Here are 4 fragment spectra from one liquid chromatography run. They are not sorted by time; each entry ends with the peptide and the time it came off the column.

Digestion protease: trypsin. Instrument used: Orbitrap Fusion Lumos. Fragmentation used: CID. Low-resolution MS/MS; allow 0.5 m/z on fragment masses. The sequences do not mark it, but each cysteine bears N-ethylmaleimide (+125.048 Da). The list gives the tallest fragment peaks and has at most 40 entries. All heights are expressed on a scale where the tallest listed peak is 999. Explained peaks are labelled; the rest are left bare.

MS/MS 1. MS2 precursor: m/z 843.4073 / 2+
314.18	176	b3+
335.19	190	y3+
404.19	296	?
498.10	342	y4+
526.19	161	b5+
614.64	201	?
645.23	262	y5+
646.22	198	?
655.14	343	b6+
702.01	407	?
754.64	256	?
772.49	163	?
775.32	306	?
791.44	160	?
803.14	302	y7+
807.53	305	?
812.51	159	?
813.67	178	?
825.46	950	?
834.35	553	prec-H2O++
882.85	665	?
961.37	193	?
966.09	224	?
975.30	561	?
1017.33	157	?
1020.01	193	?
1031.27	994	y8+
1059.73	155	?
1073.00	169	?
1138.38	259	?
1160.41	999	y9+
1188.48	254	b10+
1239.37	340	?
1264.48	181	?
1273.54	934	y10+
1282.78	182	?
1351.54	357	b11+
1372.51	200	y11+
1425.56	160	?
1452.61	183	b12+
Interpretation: VDVVLECTGFYTSK
Probability: 99%
RT: 94.8 min

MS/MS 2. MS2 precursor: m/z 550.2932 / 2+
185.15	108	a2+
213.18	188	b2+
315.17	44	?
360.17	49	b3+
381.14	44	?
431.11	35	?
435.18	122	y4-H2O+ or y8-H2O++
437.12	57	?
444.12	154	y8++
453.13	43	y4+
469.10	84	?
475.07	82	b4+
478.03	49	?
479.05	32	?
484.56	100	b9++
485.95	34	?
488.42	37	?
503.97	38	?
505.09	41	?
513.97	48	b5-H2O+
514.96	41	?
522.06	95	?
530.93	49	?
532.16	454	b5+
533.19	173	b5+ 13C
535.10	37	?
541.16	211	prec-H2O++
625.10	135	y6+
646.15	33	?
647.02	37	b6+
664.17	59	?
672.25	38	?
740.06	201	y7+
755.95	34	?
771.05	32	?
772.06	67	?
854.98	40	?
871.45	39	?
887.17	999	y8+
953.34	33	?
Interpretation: VLFDGDAHIL
Probability: 99%
RT: 81.9 min

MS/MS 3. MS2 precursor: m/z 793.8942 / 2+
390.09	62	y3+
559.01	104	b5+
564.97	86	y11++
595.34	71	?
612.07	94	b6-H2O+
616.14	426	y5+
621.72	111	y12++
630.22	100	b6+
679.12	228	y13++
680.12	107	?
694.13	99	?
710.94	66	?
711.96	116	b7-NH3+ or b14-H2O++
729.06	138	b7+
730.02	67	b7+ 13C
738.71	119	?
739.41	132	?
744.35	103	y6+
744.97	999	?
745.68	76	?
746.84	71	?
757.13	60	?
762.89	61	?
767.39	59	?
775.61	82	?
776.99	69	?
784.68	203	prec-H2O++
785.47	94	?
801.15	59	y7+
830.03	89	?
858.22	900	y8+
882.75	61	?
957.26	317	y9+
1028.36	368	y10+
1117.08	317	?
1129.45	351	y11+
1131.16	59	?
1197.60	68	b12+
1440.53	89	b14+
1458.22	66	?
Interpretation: NDDLTAVGGKPEGWK
Probability: 99%
RT: 34.9 min

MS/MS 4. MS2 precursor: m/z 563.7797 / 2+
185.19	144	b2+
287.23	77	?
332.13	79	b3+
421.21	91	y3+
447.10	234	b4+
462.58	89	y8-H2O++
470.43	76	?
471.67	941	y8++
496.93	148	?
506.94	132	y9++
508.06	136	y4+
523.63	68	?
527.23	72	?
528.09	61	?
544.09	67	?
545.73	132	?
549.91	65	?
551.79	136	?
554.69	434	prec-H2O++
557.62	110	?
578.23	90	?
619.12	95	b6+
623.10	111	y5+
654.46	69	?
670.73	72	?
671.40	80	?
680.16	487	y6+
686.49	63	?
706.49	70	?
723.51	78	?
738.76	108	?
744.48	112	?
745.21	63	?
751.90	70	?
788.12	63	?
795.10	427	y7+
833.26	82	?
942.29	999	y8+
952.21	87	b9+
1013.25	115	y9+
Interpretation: LAFDGDSFVR
Probability: 99%
RT: 58.1 min